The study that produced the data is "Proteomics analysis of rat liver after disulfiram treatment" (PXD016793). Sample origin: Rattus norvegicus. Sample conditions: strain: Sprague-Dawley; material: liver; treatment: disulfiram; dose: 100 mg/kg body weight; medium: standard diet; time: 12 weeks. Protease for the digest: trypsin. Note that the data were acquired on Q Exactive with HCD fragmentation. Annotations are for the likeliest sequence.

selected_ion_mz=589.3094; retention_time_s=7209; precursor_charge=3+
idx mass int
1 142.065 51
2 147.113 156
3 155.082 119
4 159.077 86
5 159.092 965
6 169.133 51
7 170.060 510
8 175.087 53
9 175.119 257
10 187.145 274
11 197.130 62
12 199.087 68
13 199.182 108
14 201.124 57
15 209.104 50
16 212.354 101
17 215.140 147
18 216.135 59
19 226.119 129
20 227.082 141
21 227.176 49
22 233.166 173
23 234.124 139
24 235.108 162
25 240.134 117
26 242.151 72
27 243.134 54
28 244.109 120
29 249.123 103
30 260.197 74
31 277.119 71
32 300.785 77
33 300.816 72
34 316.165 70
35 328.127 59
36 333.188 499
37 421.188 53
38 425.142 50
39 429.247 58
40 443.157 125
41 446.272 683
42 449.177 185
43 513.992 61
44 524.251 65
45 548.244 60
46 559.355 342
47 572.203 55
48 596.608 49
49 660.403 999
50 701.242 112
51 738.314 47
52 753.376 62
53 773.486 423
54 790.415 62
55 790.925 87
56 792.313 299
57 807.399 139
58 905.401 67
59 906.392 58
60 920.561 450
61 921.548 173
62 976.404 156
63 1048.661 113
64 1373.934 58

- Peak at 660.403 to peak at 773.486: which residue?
  The interval measures 113.083 and matches leucine or isoleucine (L/I), residue mass 113.084.

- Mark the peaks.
  159.08 int GT, 159.09 imm W, 175.12 y1, 187.15 int IT-CO, 197.13 int IT-H2O, 199.18 int IL-CO, 215.14 int IT, 227.18 int IL, 244.11 b2, 316.17 y3-NH3, 333.19 y3, 429.25 y4-NH3, 446.27 y4, 559.36 y5, 660.40 y6, 773.49 y7, 790.42 y14²⁺, 920.56 y8, 976.40 b8-NH3, 1048.66 y9

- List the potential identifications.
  {"WGTDEEKFITILGTR": "near certain, 99%"}

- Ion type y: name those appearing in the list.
  y1, y3, y4, y5, y6, y7, y8, y9 and y14.

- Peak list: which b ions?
  b2.